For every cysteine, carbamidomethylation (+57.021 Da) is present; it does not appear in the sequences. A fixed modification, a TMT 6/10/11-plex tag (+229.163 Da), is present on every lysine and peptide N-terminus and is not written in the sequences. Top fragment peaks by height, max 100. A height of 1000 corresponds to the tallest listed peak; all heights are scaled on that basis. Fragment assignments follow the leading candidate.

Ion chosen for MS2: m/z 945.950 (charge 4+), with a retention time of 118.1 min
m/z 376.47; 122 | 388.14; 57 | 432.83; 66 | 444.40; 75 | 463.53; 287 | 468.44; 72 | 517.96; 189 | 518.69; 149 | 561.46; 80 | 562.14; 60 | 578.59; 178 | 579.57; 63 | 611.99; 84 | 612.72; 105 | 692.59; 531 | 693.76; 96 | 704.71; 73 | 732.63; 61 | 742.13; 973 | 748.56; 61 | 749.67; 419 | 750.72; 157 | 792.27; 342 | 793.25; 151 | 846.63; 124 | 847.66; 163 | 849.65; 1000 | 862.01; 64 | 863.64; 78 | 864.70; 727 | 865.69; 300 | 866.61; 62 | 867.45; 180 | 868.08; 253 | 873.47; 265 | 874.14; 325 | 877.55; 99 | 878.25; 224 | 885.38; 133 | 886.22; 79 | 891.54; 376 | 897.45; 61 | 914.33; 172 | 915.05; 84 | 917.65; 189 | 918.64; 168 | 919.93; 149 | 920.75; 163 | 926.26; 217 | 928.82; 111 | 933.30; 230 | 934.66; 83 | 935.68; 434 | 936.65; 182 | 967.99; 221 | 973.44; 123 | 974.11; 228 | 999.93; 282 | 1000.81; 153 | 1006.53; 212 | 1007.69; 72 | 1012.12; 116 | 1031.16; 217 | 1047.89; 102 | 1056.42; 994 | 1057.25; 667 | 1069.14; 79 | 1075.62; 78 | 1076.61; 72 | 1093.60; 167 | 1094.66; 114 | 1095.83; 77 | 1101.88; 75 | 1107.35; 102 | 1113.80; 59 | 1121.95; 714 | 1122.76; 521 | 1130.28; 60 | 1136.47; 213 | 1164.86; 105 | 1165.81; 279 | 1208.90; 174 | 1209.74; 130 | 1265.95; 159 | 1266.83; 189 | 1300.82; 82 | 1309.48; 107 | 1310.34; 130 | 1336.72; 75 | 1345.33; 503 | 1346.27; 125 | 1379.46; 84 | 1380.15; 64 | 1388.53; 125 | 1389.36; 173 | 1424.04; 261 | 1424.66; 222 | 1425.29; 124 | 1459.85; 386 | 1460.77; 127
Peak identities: [(376.47, "y1"), (388.14, "b5^2"), (444.40, "b6^2"), (463.53, "y2"), (517.96, "b7^2"), (561.46, "b8^2 or y3-NH3"), (578.59, "y3"), (579.57, "y3 iso1"), (611.99, "b9^2"), (692.59, "y4"), (693.76, "y4 iso1"), (749.67, "y5"), (750.72, "y5 iso1"), (792.27, "b12^2"), (846.63, "y6-NH3"), (849.65, "b13^2"), (863.64, "y6"), (878.25, "b14^2"), (917.65, "y7-NH3 or b15-H2O^2"), (934.66, "y7"), (1047.89, "b17-H2O^2"), (1056.42, "b17^2"), (1075.62, "y9-NH3"), (1121.95, "b8 or b18^2"), (1165.81, "b19^2"), (1345.33, "b23^2"), (1424.66, "b25^2"), (1459.85, "b26^2")]
Assignment: RGSDELFSTCVTN[+0.9840]GPFIMSSNSASAANGNDSK
How sure: low
Could also be: RGSDELFSTCVTNGPFIMSSNSASAAN[+0.9840]GNDSK (very low); R[+0.9840]GSDELFSTCVTNGPFIMSSNSASAANGNDSK (very low)
The site of the modification is ambiguous.
Precursor neutral mass: 3779.771 Da

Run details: The analysed material came from Homo sapiens. Digestion was done with trypsin. Which instrument and fragmentation? Orbitrap Fusion Lumos and CID. Fragment masses are of low resolution, good to about 0.5 m/z.